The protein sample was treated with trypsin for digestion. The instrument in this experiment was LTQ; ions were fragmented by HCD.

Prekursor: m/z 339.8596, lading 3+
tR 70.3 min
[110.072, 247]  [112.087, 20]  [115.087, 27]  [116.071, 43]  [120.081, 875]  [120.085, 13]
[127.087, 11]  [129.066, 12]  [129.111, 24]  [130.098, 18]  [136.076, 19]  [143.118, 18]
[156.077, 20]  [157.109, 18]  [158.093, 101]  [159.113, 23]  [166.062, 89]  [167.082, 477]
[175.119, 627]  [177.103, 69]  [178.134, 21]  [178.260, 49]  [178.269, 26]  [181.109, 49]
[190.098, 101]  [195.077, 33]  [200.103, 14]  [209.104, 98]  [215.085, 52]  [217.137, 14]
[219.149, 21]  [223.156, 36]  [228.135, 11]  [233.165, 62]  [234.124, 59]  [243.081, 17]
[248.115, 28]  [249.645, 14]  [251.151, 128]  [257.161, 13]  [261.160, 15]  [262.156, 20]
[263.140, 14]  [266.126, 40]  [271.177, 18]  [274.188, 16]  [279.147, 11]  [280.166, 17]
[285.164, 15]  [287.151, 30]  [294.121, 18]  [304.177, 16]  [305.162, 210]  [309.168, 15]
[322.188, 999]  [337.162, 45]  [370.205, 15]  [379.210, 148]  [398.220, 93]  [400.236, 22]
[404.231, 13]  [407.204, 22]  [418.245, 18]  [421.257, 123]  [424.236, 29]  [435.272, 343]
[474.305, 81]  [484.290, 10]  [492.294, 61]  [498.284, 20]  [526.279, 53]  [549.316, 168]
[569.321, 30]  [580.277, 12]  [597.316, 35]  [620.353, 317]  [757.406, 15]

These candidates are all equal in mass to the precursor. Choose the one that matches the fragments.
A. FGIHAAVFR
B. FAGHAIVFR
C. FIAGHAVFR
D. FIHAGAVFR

FIHAGAVFR, listed as D. Series b and y, matched ions: 6 for A, 5 for B, 9 for C and 12 for D.

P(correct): 99%
Peak annotations: 110.072 H immonium, 112.087 R-NH3 immonium, 120.081 F immonium, 129.066 AG internal, 157.109 y1-H2O, 158.093 y1-NH3, 175.119 y1, 181.109 HA-CO internal, 200.103 AGA internal, 209.104 HA internal, 223.156 IH-CO internal, 228.135 GAV internal, 233.165 a2, 251.151 IH internal, 261.160 b2, 266.126 HAG internal, 304.177 y2-H2O, 305.162 y2-NH3, 322.188 y2, 337.162 HAGA internal, 379.210 y7++, 398.220 b3, 404.231 y3-NH3, 421.257 y3, 492.294 y4, 498.284 a5, 526.279 b5, 549.316 y5, 569.321 a6, 597.316 b6, 620.353 y6, 757.406 y7